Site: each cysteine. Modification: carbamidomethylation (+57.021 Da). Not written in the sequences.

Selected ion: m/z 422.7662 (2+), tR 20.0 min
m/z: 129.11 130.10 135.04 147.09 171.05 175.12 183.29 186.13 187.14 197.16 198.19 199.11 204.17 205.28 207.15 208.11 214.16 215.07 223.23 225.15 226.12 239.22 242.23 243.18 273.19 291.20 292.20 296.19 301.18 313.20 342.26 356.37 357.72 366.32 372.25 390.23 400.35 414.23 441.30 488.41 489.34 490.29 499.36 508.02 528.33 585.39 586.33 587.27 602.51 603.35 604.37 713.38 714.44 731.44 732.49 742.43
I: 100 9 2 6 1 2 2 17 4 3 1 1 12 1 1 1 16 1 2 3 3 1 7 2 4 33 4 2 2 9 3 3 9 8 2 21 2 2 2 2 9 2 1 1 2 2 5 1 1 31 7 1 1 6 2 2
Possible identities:
1. LKNVVSGK [confident]
Modified residues: none | Monoisotopic mass: 843.5178 Da | Share of listed intensity explained: 78% | Backbone bonds with an ion: 7 of 7 | Source protein: Elongation factor P (efp, A0QWR4) | Residues: 41-48 | Protein's organism: Mycolicibacterium smegmatis | Measured neutral mass: 843.518 Da | Residues the ladder does not order: none
Fragment annotation: 129.11: y1-18 | 147.09: y1 | 186.13: y2-18 | 204.17: y2 | 214.16: a2 | 225.15: b2-17 | 242.23: b2 | 273.19: y3-18 | 291.20: y3 | 356.37: b3 | 366.32: y7(2+) | 372.25: y4-18 | 390.23: y4 | 489.34: y5 | 490.29: y5 iso1 | 585.39: y6-18 | 586.33: y6-17 | 587.27: y6-17 iso1 | 603.35: y6 | 604.37: y6 iso1 | 731.44: y7 | 732.49: y7 iso1

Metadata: The sample was sourced from Mycolicibacterium smegmatis. Sample conditions: material: whole cells; medium: Middlebrook 7H9; time: mid-exponential phase (OD600 0.8); genotype: nagA deletion mutant. Digestion of the proteins employed trypsin. The instrument was Orbitrap Fusion. Fragment tolerance: 0.5 m/z.